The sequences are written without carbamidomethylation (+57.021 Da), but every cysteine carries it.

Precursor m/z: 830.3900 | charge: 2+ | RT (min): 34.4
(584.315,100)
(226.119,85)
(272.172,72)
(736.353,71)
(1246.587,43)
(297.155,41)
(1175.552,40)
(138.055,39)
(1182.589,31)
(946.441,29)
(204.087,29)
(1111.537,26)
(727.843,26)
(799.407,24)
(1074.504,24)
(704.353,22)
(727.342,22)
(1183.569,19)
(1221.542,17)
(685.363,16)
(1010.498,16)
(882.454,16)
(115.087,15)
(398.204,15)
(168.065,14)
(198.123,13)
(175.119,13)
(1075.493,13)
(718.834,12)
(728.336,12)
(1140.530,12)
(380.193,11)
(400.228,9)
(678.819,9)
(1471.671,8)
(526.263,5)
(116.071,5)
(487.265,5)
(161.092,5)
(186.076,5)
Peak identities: 175.119 (y1 +R), 272.172 (y2 +P), 400.228 (y3 +Q), 487.265 (y4 +S), 584.315 (y5 +P), 685.363 (y6 +T), 799.407 (y7 +N), 946.441 (y8 +M(ox)), 1074.504 (y9 +Q), 1175.552 (y10 +T), 1246.587 (y11 +A), 736.353 (y13 2+ +PQ), 1010.498 (y9-CH4SO), 1182.589 (y11-CH4SO), 678.819 (y12-H2O 2+), 704.353 (y13-CH4SO 2+), 727.342 (y13-H2O 2+), 727.843 (y13-NH3 2+), 161.092 (a2), 198.123 (int. PQ-CO), 226.119 (int. PQ), 297.155 (int. PQA), 398.204 (int. TPQA), 526.263 (int. PQATQ)
Proposed peptide: STPQATQM(ox)NTPSQPR
Estimated confidence: 0.99
Calculated mass: 1658.7682 Da | Precursor error: -1.7 ppm | Share of listed intensity explained: 74% | Bonds covered: 12 of 14 | Protein match: Eukaryotic translation initiation factor 4 gamma 1 (EIF4G1, Q04637) | Observed mass: 1658.765 Da

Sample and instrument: The analysed material came from Homo sapiens. Conditions of this sample: strain: OVISE; material: cultured cells; genotype: ARID1A mutant with tet-inducible wild-type ARID1A; treatment: vehicle (DMSO); time: 96 h; medium: RPMI 1640 with 10% fetal calf serum. Fragmentation was done with HCD.